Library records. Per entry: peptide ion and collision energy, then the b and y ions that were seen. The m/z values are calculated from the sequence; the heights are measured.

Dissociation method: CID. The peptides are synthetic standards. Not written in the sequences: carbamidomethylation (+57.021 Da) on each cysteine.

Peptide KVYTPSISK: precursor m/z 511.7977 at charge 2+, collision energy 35
mz 147.113 intensity 1 <y1>
mz 228.171 intensity 8 <b2>
mz 234.145 intensity 6 <y2>
mz 266.160 intensity 1 <y5(2+)>
mz 316.684 intensity 1 <y6(2+)>
mz 338.687 intensity 1 <b6(2+)>
mz 347.229 intensity 2 <y3>
mz 391.234 intensity 3 <b3>
mz 395.229 intensity 1 <b7(2+)>
mz 398.216 intensity 1 <y7(2+)>
mz 434.261 intensity 1 <y4>
mz 438.745 intensity 2 <b8(2+)>
mz 447.750 intensity 1 <y8(2+)>
mz 492.282 intensity 4 <b4>
mz 531.314 intensity 18 <y5>
mz 589.334 intensity 1 <b5>
mz 632.361 intensity 16 <y6>
mz 676.366 intensity 1 <b6>
mz 789.451 intensity 8 <b7>
mz 795.425 intensity 100 <y7>
mz 876.483 intensity 8 <b8>
mz 894.493 intensity 72 <y8>

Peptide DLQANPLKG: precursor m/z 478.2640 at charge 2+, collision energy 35
mz 204.134 intensity 20 <y2>
mz 207.639 intensity 1 <y4(2+)>
mz 229.118 intensity 29 <b2>
mz 264.661 intensity 1 <y5(2+)>
mz 300.179 intensity 1 <y6(2+)>
mz 317.218 intensity 2 <y3>
mz 357.177 intensity 24 <b3>
mz 364.208 intensity 42 <y7(2+)>
mz 414.271 intensity 46 <y4>
mz 420.751 intensity 5 <y8(2+)>
mz 428.214 intensity 20 <b4>
mz 440.748 intensity 91 <b8(2+)>
mz 528.314 intensity 25 <y5>
mz 542.257 intensity 50 <b5>
mz 599.351 intensity 75 <y6>
mz 639.310 intensity 3 <b6>
mz 727.410 intensity 67 <y7>
mz 752.394 intensity 100 <b7>
mz 880.489 intensity 1 <b8>

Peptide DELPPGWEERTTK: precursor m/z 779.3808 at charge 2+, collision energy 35
mz 245.077 intensity 2 <b2>
mz 248.160 intensity 1 <y2>
mz 349.208 intensity 1 <y3>
mz 358.161 intensity 1 <b3>
mz 382.201 intensity 1 <y6(2+)>
mz 455.214 intensity 1 <b4>
mz 475.241 intensity 1 <y7(2+)>
mz 503.751 intensity 1 <y8(2+)>
mz 505.309 intensity 3 <y4>
mz 552.266 intensity 7 <b5>
mz 552.278 intensity 7 <y9(2+)>
mz 600.804 intensity 100 <y10(2+)>
mz 605.280 intensity 1 <b10(2+)>
mz 609.288 intensity 1 <b6>
mz 634.352 intensity 3 <y5>
mz 655.804 intensity 1 <b11(2+)>
mz 657.346 intensity 17 <y11(2+)>
mz 706.328 intensity 1 <b12(2+)>
mz 721.867 intensity 12 <y12(2+)>
mz 763.394 intensity 3 <y6>
mz 795.367 intensity 1 <b7>
mz 924.410 intensity 1 <b8>
mz 949.474 intensity 1 <y7>
mz 1006.495 intensity 3 <y8>
mz 1053.452 intensity 1 <b9>
mz 1103.548 intensity 11 <y9>
mz 1200.601 intensity 13 <y10>
mz 1209.553 intensity 1 <b10>
mz 1310.601 intensity 1 <b11>
mz 1313.685 intensity 1 <y11>
mz 1411.649 intensity 2 <b12>